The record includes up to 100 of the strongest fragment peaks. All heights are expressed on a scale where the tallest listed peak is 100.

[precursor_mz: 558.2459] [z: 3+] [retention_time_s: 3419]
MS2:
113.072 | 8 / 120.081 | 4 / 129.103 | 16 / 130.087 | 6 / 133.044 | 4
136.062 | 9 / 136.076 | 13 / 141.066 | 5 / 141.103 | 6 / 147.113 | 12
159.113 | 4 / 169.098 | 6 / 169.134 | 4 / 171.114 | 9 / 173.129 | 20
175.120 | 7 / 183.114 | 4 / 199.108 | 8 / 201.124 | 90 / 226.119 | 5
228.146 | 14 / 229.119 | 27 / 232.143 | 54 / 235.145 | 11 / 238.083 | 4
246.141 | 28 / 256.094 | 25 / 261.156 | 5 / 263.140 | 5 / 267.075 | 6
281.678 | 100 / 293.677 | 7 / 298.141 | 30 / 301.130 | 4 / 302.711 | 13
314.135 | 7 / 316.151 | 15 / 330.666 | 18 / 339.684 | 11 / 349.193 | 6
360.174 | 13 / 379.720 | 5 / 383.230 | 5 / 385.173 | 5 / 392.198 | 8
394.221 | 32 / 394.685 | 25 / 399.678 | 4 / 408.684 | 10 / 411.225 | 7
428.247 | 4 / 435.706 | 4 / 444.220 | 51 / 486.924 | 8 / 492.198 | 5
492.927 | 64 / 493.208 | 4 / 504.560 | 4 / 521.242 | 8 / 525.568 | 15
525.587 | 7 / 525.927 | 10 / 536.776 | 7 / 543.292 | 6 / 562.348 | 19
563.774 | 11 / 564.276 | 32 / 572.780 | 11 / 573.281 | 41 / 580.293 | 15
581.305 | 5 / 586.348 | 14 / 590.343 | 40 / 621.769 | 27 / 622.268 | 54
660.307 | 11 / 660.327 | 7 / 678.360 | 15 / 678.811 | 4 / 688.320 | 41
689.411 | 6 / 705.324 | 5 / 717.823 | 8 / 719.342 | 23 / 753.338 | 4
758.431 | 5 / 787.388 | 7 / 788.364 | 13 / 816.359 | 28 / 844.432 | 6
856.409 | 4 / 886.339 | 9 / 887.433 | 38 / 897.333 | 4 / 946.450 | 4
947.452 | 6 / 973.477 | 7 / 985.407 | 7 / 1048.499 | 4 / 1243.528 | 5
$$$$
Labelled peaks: y8-H3PO4++ 444.22 | b6 688.32 | b6-H3PO4 590.34 | y8-H3PO4 887.43 | b4-H3PO4 394.22 | b5-H3PO4++ 246.14 | y7-H3PO4++ 394.69 | y6 719.34 | y1-H2O 129.10 | b2 228.15 | y7-H3PO4 788.36 | y6++ 360.17 | y1 147.11 | precursor-H3PO4+++ 13C 525.93 | y7 886.34 | y3 392.20 | y4 521.24 | a6 660.33 | b7 787.39 | precursor-H3PO4+++ 525.59 | y8 985.41 | y1-NH3 130.09 | b7-H3PO4 689.41 | b4 492.20 | y2 261.16 | b8-H3PO4 856.41 | y8++ 493.21
Peptide candidates:
#1 RAPS[+79.9663]PVVS[+79.9663]PTEMNK | 0.99
Elemental formula: C64H111N19O27P2S
Monoisotopic mass: 1671.7093 Da
Precursor error: +3.9 ppm
Explained intensity: 30%
Cleavages seen: 9 of 13
Species: Homo sapiens
Observed mass: 1671.716 Da
Residues the ladder does not order: R1-A2, P3-S4, P5-V6, P9-T10

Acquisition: Sampled organism(s): Homo sapiens. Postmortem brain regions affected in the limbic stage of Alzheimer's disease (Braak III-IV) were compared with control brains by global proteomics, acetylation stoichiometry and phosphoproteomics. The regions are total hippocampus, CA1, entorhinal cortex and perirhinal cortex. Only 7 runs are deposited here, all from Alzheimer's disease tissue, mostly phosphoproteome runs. Recorded for this sample: material: brain tissue, perirhinal cortex; clinical group: Alzheimer's disease (Braak stage III-IV); extract: Fe(III)-IMAC phosphopeptide enrichment. Digested with trypsin. The peptide ions were fragmented by HCD; the mass spectrometer was Q Exactive HF.